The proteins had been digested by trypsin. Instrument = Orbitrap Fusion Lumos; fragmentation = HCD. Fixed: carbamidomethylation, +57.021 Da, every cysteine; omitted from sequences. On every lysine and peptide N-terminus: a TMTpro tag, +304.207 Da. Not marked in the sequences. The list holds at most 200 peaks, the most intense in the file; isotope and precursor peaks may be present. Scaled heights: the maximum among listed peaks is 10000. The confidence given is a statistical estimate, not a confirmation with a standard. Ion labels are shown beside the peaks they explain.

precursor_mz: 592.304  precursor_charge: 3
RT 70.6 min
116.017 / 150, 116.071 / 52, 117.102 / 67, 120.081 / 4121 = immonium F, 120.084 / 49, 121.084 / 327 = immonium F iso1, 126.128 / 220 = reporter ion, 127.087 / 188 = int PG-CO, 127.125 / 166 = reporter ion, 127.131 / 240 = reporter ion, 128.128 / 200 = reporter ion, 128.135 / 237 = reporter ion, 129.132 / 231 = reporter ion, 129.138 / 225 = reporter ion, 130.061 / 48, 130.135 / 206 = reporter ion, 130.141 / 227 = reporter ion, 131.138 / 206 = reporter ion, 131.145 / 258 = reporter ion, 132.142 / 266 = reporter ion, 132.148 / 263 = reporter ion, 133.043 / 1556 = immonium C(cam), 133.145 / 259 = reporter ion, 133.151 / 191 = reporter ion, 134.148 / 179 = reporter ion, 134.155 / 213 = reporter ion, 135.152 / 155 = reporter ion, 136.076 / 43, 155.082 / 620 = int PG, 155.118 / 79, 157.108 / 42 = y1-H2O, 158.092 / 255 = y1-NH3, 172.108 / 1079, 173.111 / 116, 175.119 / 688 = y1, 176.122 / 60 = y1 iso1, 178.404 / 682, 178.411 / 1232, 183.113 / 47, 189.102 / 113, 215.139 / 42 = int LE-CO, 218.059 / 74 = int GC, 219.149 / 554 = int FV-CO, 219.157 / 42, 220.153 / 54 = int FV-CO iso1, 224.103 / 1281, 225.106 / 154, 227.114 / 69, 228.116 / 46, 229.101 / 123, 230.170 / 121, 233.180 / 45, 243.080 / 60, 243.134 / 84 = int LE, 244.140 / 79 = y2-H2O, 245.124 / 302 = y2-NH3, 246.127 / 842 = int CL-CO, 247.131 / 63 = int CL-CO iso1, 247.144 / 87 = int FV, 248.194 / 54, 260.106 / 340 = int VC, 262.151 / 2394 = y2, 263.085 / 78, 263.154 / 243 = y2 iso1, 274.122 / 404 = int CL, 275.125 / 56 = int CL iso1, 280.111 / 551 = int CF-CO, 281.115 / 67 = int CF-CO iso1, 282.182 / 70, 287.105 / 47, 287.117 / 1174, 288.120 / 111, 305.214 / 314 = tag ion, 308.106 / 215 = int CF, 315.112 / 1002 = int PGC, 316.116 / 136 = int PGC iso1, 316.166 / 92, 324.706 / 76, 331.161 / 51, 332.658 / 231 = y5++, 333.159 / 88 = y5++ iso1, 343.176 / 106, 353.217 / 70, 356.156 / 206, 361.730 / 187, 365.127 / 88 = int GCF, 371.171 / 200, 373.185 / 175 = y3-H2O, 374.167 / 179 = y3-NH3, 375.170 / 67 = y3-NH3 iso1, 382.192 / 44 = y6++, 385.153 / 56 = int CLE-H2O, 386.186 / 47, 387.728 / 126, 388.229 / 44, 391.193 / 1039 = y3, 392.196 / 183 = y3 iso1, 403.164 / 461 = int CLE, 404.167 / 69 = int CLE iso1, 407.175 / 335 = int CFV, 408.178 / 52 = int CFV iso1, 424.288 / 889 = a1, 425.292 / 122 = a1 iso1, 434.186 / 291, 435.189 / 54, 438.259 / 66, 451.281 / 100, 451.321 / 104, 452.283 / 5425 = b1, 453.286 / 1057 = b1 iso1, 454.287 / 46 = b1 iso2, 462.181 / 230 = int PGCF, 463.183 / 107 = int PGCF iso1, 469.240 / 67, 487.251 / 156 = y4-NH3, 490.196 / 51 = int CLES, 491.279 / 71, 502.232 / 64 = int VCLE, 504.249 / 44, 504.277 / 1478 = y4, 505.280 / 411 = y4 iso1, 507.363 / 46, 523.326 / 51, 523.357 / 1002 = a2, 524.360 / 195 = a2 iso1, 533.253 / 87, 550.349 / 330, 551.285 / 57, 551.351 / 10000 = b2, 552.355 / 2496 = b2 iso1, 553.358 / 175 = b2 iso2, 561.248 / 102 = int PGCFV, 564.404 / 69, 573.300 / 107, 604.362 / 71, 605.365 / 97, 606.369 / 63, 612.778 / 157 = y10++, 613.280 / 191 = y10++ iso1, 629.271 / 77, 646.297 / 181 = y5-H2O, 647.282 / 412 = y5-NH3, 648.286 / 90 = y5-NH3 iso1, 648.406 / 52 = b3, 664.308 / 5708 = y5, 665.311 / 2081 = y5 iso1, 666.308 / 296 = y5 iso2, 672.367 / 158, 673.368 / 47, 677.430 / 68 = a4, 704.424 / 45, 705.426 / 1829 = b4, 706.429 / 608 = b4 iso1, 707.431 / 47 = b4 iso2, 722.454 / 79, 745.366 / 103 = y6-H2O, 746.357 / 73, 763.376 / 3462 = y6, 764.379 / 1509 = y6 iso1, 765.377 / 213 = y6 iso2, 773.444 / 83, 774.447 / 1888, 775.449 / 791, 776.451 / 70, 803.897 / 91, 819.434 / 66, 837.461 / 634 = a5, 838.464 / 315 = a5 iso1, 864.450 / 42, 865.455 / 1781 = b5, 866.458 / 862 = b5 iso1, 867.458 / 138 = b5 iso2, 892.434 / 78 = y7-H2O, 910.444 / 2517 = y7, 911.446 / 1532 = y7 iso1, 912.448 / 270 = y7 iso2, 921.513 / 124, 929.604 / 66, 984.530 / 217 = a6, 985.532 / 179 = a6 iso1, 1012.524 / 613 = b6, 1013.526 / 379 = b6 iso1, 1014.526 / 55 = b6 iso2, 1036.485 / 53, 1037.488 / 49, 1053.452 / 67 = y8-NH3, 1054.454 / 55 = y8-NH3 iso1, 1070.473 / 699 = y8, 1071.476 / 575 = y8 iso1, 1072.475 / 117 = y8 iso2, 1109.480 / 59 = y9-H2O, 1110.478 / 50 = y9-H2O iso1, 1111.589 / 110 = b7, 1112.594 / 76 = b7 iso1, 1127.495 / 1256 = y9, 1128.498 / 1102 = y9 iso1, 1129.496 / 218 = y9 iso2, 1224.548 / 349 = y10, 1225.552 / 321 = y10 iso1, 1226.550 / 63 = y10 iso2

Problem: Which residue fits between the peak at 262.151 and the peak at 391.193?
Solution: Taking the difference yields 129.042, in agreement with glutamate (E), residue mass 129.043.

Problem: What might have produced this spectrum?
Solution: {"FVPGCFVCLESR": "99%"}

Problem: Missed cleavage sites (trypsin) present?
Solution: None were missed.

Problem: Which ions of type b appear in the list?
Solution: b1, b2, b3, b4, b5, b6 and b7.

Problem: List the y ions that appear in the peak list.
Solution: y1, y2, y3, y4, y5, y6, y7, y8, y9 and y10.

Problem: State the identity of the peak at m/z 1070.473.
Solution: That peak, m/z 1070.473, is y8: the last 8 residues (CFVCLESR), charge 1+.